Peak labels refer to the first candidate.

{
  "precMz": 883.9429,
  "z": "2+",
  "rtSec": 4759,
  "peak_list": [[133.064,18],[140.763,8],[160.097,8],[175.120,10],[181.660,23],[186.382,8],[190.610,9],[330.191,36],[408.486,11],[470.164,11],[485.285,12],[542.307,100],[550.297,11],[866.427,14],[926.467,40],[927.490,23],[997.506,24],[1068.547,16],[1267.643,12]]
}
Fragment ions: 175.120 y(1), 485.285 y(5), 542.307 y(6), 926.467 y(10), 997.506 y(11), 1068.547 y(12), 1267.643 y(15)
Likeliest peptide: VNASQGAAAAPTAN[Deamidated]GPGGVR
Confidence: 0.90
Modified residues: deamidation on N14 | Precursor mass error: +0.3 ppm | Backbone bonds with an ion: 7 of 19 | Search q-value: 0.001 | Protein: Elongation factor G-like protein (Rv0120c, P9WNM9) | Residues: 5-24 | Taxon: Mycobacterium tuberculosis

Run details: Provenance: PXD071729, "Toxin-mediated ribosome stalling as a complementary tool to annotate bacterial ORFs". This sample is of Mycobacterium tuberculosis H37Rv origin. Digested with trypsin. Instrument used: Orbitrap Eclipse.